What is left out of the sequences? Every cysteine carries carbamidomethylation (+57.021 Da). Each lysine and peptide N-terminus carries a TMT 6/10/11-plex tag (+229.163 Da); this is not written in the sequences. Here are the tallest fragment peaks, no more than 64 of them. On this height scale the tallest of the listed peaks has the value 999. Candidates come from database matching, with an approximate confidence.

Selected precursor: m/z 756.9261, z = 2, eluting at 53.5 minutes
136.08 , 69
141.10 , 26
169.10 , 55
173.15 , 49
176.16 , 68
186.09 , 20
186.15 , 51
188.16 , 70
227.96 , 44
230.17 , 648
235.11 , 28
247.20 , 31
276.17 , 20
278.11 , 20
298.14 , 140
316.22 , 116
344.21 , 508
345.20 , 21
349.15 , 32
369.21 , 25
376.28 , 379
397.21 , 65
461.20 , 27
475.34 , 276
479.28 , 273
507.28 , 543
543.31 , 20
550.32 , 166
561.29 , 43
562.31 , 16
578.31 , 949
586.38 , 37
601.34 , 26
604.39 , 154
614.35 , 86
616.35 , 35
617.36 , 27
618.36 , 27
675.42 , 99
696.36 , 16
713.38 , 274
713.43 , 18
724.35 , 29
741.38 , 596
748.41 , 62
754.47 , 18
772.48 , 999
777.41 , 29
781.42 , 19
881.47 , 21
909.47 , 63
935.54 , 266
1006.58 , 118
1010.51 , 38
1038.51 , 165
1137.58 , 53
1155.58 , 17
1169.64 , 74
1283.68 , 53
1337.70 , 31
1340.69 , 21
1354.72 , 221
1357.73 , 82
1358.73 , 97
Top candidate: NYAYPAEVK
Probability: 99%
Elemental formula: C65[13C]8H111N13[15N]2O19; Calculated monoisotopic mass: 1511.8390 Da; Precursor mass error: -0.9 ppm; Backbone bonds with an ion: 8 of 8; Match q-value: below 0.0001; From protein: Tiggrin (Tig, Q9VMD9); Protein's organism: Drosophila melanogaster; Neutral mass: 1511.838 Da; Residues the ladder does not order: none
Fragment matches:
772.48: y5
578.31: b3
230.17: cleaved tag
741.38: b4
507.28: b2
344.21: b1
376.28: y1
475.34: y2
713.38: a4
479.28: a2
935.54: y6
550.32: a3
1038.51: b7
604.39: y3
298.14: int. PAE
1006.58: y7
316.22: a1
675.42: y4
1169.64: y8
136.08: imm Y
397.21: int. PAEV
909.47: b6
748.41: parent-NH3++
169.10: int. PA
1137.58: b8
561.29: b3-NH3
1010.51: a7
586.38: y3-H2O
724.35: b4-NH3
235.11: int. YA
461.20: int. YPAE
141.10: int. PA-CO
881.47: a6
754.47: y5-H2O

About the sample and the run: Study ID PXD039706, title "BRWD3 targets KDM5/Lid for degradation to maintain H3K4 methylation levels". Species sampled: Drosophila melanogaster. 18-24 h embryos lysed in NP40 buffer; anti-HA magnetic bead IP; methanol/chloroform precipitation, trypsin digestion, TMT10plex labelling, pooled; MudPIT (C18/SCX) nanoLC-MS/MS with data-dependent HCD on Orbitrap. Sample details: material: embryos; time: 18-24 h after egg laying; extract: anti-HA immunoprecipitation; mixed conditions: BRWD3-HA IP and Oregon-R control IP, 3 replicates each. The proteins were cleaved with trypsin. Setup: Orbitrap Fusion, HCD.